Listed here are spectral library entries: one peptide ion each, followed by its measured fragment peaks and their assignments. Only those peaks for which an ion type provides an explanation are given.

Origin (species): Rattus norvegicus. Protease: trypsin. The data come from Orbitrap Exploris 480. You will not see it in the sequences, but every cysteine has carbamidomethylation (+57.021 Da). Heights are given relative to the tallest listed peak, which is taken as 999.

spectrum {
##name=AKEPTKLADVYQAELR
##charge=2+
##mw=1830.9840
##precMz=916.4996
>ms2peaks
175.1189/216 (y1)
199.1077/156 (internal-PT)
200.1393/354 (b2)
230.1498/218 (internal-TK)
286.1396/188 (internal-ADV)
288.2030/300 (y2)
327.2025/386 (internal-PTK)
329.1819/406 (b3)
440.2867/152 (internal-PTKL)
488.2834/84 (y4)
511.3239/86 (internal-PTKLA)
616.3417/90 (y5)
626.3497/59 (internal-PTKLAD)
653.3612/186 (y11^2+)
655.3776/112 (b6)
703.8853/72 (y12^2+)
750.4509/123 (b7-H2O)
752.4112/670 (y13^2+)
768.4619/110 (b7)
779.4042/322 (y6)
807.9277/298 (y14-H2O^2+)
816.9324/143 (y14^2+)
839.4972/66 (b8)
878.4729/473 (y7)
880.9788/62 (y15^2+)
907.4930/110 (precursor-H2O^2+)
907.9945/186 (precursor-NH3^2+)
954.5276/79 (b9)
993.4998/475 (y8)
1064.5371/999 (y9)
1177.6221/973 (y10)
1305.7159/238 (y11)
1406.7639/153 (y12)
1503.8162/820 (y13)
1632.8606/90 (y14)
}
Match probability: 0.99

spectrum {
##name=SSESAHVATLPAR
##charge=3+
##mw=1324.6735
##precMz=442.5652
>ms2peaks
147.0763/598 (a2)
175.0715/311 (b2)
175.1188/533 (y1)
296.1351/166 (internal-SAH)
343.2091/432 (y3)
456.2927/156 (y4)
557.3407/370 (y5)
628.3766/999 (y6)
727.4482/709 (y7)
864.5032/484 (y8)
1022.5720/149 (y10)
}
Match probability: 0.99

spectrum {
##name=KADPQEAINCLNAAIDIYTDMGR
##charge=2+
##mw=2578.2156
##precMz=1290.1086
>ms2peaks
175.1189/335 (y1)
226.1181/350 (internal-PQ)
232.1413/200 (y2)
315.1665/535 (b3)
355.1603/380 (internal-PQE)
363.1809/999 (y3)
426.1968/560 (internal-PQEA)
470.1887/179 (internal-DPQE)
478.2058/149 (y4)
539.2822/154 (internal-PQEAI)
540.2778/225 (b5)
579.2553/325 (y5)
669.3187/301 (b6)
740.3550/389 (b7)
742.3204/461 (y6)
853.4396/532 (b8)
855.4035/785 (y7)
967.4827/188 (b9)
970.4297/781 (y8)
1083.5105/398 (y9)
1133.0348/529 (y20^2+)
1154.5494/673 (y10)
1225.5850/413 (y11)
1240.5961/168 (b11)
1281.6053/263 (precursor-NH3^2+)
1339.6277/562 (y12)
1452.7086/265 (y13)
1612.7461/391 (y14)
1709.7520/190 (y15-NH3)
1724.8324/139 (b16)
1726.7908/985 (y15)
1839.8754/469 (y16)
1910.8933/447 (y17)
2265.0583/314 (y20)
}
Match probability: 0.99

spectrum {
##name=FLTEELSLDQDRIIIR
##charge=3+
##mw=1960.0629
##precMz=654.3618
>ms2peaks
120.0807/999 (F immonium)
175.1189/112 (y1)
231.0977/73 (internal-TE)
233.1651/295 (a2)
261.1596/79 (b2)
571.3380/36 (y9^2+)
913.5560/110 (y7)
1011.5565/36 (y8-NH3)
1228.7007/63 (y10)
1341.7852/131 (y11)
1470.8263/149 (y12)
1599.8726/110 (y13)
1700.9170/355 (y14)
}
Match probability: 0.99